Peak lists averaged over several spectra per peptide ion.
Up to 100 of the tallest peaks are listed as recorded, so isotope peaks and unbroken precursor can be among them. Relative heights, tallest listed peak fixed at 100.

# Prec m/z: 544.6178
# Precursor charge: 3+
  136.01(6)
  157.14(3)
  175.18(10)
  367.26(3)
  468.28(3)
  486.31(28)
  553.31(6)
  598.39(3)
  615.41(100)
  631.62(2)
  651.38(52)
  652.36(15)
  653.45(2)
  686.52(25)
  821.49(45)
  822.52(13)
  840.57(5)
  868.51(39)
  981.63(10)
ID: LRTDEVPGIVDDFR (98%)
PTMs: none
Molecular formula: C71H114N20O24
Bonds covered: 7 of 13
Fragment ions: 136.01 (b2^2+), 157.14 (y1-H2O), 175.18 (y1), 468.28 (b4-H2O), 486.31 (b4), 615.41 (b5), 651.38 (y5), 652.36 (y5 isotope), 686.52 (a6), 821.49 (y7), 822.52 (y7 isotope), 840.57 (a8), 868.51 (b8), 981.63 (b9)

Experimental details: In terms of species, the sample is from Zea mays. These are HCD spectra. Fragment masses are of low resolution, good to about 0.5 m/z.